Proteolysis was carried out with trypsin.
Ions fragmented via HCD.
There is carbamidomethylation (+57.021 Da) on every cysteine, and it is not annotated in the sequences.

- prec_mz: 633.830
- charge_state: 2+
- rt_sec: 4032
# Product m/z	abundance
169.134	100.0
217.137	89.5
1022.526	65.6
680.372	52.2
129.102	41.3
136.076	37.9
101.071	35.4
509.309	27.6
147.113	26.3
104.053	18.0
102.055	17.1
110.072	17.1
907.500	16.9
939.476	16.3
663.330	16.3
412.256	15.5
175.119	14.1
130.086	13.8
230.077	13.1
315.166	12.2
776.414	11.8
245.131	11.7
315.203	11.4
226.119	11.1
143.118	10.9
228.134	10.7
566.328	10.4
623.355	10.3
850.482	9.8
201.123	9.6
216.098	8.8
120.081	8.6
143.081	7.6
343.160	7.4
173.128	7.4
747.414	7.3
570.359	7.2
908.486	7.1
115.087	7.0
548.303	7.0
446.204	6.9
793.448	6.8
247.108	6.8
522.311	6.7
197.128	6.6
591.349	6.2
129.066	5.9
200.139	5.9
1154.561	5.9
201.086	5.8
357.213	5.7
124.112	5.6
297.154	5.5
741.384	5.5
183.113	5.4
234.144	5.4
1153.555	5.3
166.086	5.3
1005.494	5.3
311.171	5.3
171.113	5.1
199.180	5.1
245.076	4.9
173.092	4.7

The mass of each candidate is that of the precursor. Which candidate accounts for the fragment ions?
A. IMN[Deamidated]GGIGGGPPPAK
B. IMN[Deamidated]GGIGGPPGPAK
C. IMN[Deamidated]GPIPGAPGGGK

A; IMN[Deamidated]GGIGGGPPPAK. Matched b and y ion counts: 13 for A, 11 for B and 6 for C.

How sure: 0.99
Explained peaks: 104.053 [M immonium] | 129.102 [y1-H2O] | 130.086 [y1-NH3] | 143.118 [internal-GI-CO] | 147.113 [y1] | 171.113 [internal-GI] | 200.139 [y2-H2O] | 201.123 [y2-NH3] | 217.137 [a2] | 228.134 [internal-GGI] | 230.077 [internal-N[Deamidated]GG] | 245.131 [b2] | 315.203 [y3] | 343.160 [internal-N[Deamidated]GGI] | 412.256 [y4] | 509.309 [y5] | 566.328 [y6] | 623.355 [y7] | 680.372 [y8] | 793.448 [y9] | 850.482 [y10] | 907.500 [y11] | 1005.494 [y12-NH3] | 1022.526 [y12] | 1153.555 [y13]
Apparently also in the isolation window: LSQYLDSSQVK [z=2] - 548.303 [y5] | 663.330 [y6] | 776.414 [y7] | 939.476 [y8] | 1154.561 [y10]